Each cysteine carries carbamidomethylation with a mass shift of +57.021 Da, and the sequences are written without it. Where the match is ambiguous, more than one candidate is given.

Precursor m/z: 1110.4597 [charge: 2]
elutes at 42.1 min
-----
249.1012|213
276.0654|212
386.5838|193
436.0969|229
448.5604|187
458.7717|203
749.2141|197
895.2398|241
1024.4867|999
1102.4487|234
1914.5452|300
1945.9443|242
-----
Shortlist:
#1 CDCPSGDFEKPYCQVTTR 0.60
Precursor neutral mass: 2218.905 Da
Matched peaks:
m/z 1024.4867: y8
m/z 436.0969: b3
m/z 276.0654: b2

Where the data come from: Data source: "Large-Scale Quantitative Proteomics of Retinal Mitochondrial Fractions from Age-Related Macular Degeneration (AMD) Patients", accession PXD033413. The sample was obtained from Homo sapiens. Recorded for this sample: material: retinal pigment epithelium, organelle-enriched fraction; clinical group: early AMD (Minnesota Grading System stage 2). Digestion enzyme: trypsin. Spectra were acquired on Orbitrap Fusion Lumos.